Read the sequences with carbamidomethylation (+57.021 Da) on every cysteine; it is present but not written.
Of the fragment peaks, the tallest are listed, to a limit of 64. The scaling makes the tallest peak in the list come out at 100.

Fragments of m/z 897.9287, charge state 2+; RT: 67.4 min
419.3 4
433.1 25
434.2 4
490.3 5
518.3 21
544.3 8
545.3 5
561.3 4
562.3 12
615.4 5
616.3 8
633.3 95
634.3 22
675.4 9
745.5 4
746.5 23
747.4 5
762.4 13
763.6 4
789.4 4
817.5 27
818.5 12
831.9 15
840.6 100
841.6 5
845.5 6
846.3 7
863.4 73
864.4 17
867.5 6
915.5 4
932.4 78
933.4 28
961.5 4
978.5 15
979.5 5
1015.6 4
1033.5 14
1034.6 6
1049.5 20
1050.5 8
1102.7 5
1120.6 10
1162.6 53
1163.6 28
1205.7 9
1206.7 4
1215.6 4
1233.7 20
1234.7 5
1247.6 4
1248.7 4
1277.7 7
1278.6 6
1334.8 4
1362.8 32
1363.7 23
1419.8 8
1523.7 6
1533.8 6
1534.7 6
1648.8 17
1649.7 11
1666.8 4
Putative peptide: DRFVDIADTSLEGNDK [99%]
Mods: none
Calculated mass: 1793.8432 Da
Intensity explained: 94%
From protein: ABC transporter substrate-binding protein PnrA-like domain-containing protein (mhp623, Q5ZZT4)
Stretches of unproven order: none
Fragment annotation:
419.3 4 b_3
433.1 25 y_4
434.2 4 y_4 13C
490.3 5 a_4
518.3 21 b_4
544.3 8 y_5-18
545.3 5 unassigned
561.3 4 unassigned
562.3 12 y_5
615.4 5 b_5-18
616.3 8 b_5-17
633.3 95 b_5
634.3 22 b_5 13C
675.4 9 y_6
745.5 4 y_7-17
746.5 23 b_6
747.4 5 b_6 13C
762.4 13 y_7
763.6 4 unassigned
789.4 4 a_7
817.5 27 b_7
818.5 12 b_7 13C
831.9 15 unassigned
840.6 100 y_15(2+)
841.6 5 unassigned
845.5 6 y_8-18
846.3 7 y_8-17
863.4 73 y_8
864.4 17 y_8 13C
867.5 6 unassigned
915.5 4 b_8-17
932.4 78 b_8
933.4 28 b_8 13C
961.5 4 y_9-17
978.5 15 y_9
979.5 5 y_9 13C
1015.6 4 b_9-18
1033.5 14 b_9
1034.6 6 b_9 13C
1049.5 20 y_10
1050.5 8 y_10 13C
1102.7 5 b_10-18
1120.6 10 b_10
1162.6 53 y_11
1163.6 28 y_11 13C
1205.7 9 a_11
1206.7 4 unassigned
1215.6 4 b_11-18
1233.7 20 b_11
1234.7 5 b_11 13C
1247.6 4 unassigned
1248.7 4 unassigned
1277.7 7 y_12
1278.6 6 y_12 13C
1334.8 4 a_12
1362.8 32 b_12
1363.7 23 b_12 13C
1419.8 8 b_13
1523.7 6 y_14
1533.8 6 b_14
1534.7 6 b_14 13C
1648.8 17 b_15
1649.7 11 b_15 13C
1666.8 4 unassigned

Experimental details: Organisms in this study: Mesomycoplasma hyopneumoniae 232 and Mycoplasma feriruminatoris. Sample details: strain: 232; material: cells; medium: Hayflick medium without glucose with 0.5% sodium pyruvate; time: 48 h growth. Proteolysis was carried out with trypsin. Recorded with CID fragmentation (instrument: LTQ Orbitrap Velos). Fragments were measured at unit resolution, so match them within 0.5 m/z.